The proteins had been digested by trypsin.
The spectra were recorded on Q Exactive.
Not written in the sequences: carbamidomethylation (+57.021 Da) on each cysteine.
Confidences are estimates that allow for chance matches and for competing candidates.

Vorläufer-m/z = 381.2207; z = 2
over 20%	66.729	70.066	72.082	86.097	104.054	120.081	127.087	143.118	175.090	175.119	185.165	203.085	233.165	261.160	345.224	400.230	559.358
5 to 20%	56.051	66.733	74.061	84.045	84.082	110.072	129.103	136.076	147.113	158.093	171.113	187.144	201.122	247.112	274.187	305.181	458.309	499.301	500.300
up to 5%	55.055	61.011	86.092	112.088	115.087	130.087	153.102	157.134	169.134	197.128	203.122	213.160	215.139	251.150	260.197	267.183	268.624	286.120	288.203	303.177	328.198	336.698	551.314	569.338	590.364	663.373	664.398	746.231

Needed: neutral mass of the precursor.
The expression (m/z − 1.00728) × 2 evaluates to 760.427 Da.

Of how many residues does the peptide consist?
Length: 7 residues.

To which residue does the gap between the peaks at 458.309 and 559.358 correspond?
The match is threonine (T): gap 101.049, residue mass 101.048.

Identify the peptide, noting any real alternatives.
AMTLGLR
Chance of being right: 98%

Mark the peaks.
175.119 is y1 | 288.203 is y2 | 345.224 is y3 | 458.309 is y4 | 559.358 is y5 | 203.085 is b2 | 158.093 is y1-NH3 | 328.198 is y3-NH3 | 336.698 is y6-H2O++ | 286.120 is b3-H2O | 175.090 is a2 | 74.061 is Imm-T | 86.097 is Imm-L/I | 104.054 is Imm-M | 112.088 is Imm-R-NH3

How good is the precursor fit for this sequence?
The theoretical value, m/z 381.2205, yields a relative error of +0.4 ppm.

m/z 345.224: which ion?
The peak at m/z 345.224 belongs to y3, i.e. the last 3 residues (GLR), charge 1+.

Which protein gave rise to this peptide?
Glutamine-dependent NAD(+) synthetase (nadE, A1B0C1), residues 274 to 280.